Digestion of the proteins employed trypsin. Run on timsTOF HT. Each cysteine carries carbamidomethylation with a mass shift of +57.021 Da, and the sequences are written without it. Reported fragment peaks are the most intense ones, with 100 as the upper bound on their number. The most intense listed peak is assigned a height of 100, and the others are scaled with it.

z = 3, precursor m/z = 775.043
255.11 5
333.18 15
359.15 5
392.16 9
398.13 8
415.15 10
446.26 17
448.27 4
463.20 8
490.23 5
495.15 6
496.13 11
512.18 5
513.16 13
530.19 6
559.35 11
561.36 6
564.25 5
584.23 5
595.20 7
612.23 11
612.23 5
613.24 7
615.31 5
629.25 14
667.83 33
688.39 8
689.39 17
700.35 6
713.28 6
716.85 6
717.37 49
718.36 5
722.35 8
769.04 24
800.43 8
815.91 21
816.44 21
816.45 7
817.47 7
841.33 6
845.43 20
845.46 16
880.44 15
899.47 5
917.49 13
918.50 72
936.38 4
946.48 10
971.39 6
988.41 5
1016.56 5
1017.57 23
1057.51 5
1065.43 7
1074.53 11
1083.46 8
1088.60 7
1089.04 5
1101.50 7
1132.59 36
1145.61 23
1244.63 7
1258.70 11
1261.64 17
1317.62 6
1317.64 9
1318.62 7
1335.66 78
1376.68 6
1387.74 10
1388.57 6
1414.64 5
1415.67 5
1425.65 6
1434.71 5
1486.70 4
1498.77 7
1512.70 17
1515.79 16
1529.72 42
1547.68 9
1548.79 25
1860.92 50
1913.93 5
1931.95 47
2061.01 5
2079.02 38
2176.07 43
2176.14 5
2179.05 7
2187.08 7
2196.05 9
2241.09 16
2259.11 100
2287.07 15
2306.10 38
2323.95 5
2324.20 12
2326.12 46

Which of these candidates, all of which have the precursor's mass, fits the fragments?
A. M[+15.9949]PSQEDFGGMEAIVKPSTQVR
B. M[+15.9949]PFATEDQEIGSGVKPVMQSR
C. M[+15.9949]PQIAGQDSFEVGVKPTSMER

Candidate B: M[+15.9949]PFATEDQEIGSGVKPVMQSR. The b and y ions that match come to 2 for A, 18 for B and 2 for C.

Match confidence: 99%
Annotation: 392.16 -> b3, 463.20 -> b4, 564.25 -> b5, 700.35 -> y6-NH3, 717.37 -> y6, 769.04 -> prec-H2O+++, 815.91 -> y15++, 845.46 -> y7, 880.44 -> y16++, 936.38 -> b8, 1065.43 -> b9, 1088.60 -> y10, 1145.61 -> y11, 1258.70 -> y12, 1387.74 -> y13, 1498.77 -> y14-NH3, 1515.79 -> y14, 1860.92 -> y17, 1913.93 -> y18-H2O, 1931.95 -> y18, 2061.01 -> y19-H2O, 2079.02 -> y19, 2176.07 -> y20